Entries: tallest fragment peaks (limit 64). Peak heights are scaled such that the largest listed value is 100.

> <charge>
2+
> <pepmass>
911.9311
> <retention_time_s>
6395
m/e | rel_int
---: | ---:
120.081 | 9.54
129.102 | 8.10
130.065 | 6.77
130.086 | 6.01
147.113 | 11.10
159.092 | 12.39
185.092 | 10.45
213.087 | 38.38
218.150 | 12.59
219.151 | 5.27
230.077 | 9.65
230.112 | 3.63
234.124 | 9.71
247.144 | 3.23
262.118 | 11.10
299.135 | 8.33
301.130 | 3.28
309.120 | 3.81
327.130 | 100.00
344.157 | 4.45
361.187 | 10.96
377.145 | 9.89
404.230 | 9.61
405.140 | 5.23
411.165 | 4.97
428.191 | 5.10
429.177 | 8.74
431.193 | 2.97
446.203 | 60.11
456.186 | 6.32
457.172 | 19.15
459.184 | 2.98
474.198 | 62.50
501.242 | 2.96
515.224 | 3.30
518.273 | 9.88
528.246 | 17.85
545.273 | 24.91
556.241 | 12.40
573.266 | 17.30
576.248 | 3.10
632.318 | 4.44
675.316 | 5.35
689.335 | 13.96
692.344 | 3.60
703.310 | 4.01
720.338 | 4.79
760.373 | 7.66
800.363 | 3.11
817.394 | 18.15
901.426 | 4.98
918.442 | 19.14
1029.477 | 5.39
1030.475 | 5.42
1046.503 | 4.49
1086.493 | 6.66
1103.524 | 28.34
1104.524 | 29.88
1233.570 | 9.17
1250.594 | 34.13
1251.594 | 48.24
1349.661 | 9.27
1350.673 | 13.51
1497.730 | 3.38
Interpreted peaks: imm(F) = 120.081, y1-H2O = 129.102, y1-NH3 = 130.086, y1 = 147.113, imm(W) = 159.092, a2 = 185.092, b2 = 213.087, y2 = 218.150, int. FV-CO = 219.151, int. DN = 230.077, int. QT = 230.112, int. NF-CO = 234.124, int. FV = 247.144, int. NF = 262.118, a3 = 299.135, int. NW = 301.130, b3-H2O = 309.120, b3 = 327.130, int. GQTG = 344.157, int. NFV = 361.187, int. DNF = 377.145, y3 = 404.230, a4 = 446.203, b4-H2O = 456.186, b4-NH3 = 457.172, b4 = 474.198, y4-NH3 = 501.242, y4 = 518.273, a5 = 545.273, b5-NH3 = 556.241, b5 = 573.266, y5 = 632.318, y6 = 689.335, a6 = 692.344, b6-NH3 = 703.310, b6 = 720.338, y7 = 760.373, y8-NH3 = 800.363, y8 = 817.394, y9 = 918.442, y10-NH3 = 1029.477, y10-NH3 isotope = 1030.475, y10 = 1046.503, y11-NH3 = 1086.493, y11 = 1103.524, y11 isotope = 1104.524, y12-NH3 = 1233.570, y12 = 1250.594, y12 isotope = 1251.594, y13 = 1349.661, y13 isotope = 1350.673
Suggested sequence: PDNFVFGQTGAGNNWAK - 99%
Chemical formula: C82H115N23O25; Monoisotopic mass: 1821.8434 Da; Error: +2.3 ppm; Protein match: Tubulin beta-1/beta-2 chain (TUBB1, P04690); Taxon: Chlamydomonas reinhardtii; Measured neutral mass: 1821.848 Da; Order not fixed by the main ion series: P1-D2

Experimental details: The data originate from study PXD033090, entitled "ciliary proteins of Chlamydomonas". Species sampled: Chlamydomonas reinhardtii. The sample: strain: 21gr (CC-1690, mt+); genotype: wild type; material: cilia. Peptides were produced with trypsin as the protease. Spectra from Q Exactive HF, fragmentation method HCD.